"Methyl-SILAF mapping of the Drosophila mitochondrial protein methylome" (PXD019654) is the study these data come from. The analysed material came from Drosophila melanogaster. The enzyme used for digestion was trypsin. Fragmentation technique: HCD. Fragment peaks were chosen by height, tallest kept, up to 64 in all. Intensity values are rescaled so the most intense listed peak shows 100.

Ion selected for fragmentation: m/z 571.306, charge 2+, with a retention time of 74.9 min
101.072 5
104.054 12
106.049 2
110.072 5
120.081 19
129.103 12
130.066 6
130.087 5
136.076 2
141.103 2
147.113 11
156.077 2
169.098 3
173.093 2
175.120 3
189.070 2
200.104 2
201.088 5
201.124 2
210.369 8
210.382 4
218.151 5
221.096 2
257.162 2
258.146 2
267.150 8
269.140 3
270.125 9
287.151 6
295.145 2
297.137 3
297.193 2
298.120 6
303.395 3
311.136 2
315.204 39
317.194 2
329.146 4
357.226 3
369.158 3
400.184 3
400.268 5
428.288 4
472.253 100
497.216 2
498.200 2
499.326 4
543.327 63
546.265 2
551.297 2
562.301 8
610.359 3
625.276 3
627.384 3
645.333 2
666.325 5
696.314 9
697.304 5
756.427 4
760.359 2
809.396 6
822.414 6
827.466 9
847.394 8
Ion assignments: 315.204 y3+ | 129.103 y1-H2O+ | 147.113 y1+ | 827.466 y8+ | 696.314 b6-H2O+ | 562.301 prec-H2O++ | 809.396 b7-H2O+ | 287.151 a2+ | 298.120 b2-NH3+ | 218.151 y2+ | 130.087 y1-NH3+ | 101.072 a1+ | 428.288 y4+ | 499.326 y5+ | 756.427 y7+ | 329.146 internal AEQ | 369.158 b3-NH3+ | 627.384 y6+ | 610.359 y6-NH3+ | 625.276 b5-H2O+ | 297.137 b2-H2O+ | 400.184 internal AEQA | 311.136 internal AEQ-H2O | 201.124 y2-NH3+ | 498.200 b4-NH3+ | 297.193 y3-H2O+ | 497.216 b4-H2O+
Top hit: QWAEQALPAK, very strong
Modifications: none | Elemental formula: C52H80N14O15 | Intensity explained: 35% | Backbone bonds with an ion: 8 of 9 | Measured neutral mass: 1140.597 Da | Residues the ladder does not order: Q1-W2